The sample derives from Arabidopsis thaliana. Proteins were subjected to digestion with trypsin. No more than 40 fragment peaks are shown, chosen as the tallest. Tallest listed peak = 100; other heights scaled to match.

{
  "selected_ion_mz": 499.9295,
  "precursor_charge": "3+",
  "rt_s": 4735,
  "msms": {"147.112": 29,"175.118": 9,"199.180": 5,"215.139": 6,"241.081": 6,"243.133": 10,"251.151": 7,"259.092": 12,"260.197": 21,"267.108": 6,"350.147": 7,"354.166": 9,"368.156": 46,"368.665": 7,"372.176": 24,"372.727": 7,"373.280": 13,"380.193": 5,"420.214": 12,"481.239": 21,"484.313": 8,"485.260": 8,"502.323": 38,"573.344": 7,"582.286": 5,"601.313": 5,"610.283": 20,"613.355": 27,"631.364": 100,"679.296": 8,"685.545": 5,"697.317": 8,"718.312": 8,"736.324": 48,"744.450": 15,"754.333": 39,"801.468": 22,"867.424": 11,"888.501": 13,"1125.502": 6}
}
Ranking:
1. TEHIQ(deam)SGLEELIK: confident, 99%
Error: -3.7 ppm; Matched intensity: 92%; Bonds covered: 10 of 12; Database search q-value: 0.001
Peak annotations: {"y5": 631.364, "b7-H2O": 736.324, "b3": 368.156, "b7": 754.333, "y4": 502.323, "y1": 147.112, "y5-H2O": 613.355, "internal LEE": 372.176, "y7": 801.468, "y2": 260.197, "b4": 481.239, "b5": 610.283, "y6": 744.450, "y3": 373.280, "y8": 888.501, "internal EE": 259.092, "b8": 867.424, "internal IQ(deam)": 243.133, "internal LEE-H2O": 354.166, "b6": 697.317, "y4-H2O": 484.313, "internal LEEL": 485.260, "b6-H2O": 679.296, "y6++": 372.727, "b7-H2O++": 368.665, "b3-H2O": 350.147, "internal HI": 251.151, "internal EH": 267.108, "internal EE-H2O": 241.081, "internal IQ(deam)-CO": 215.139, "b10": 1125.502, "internal EHI": 380.193, "a5": 582.286}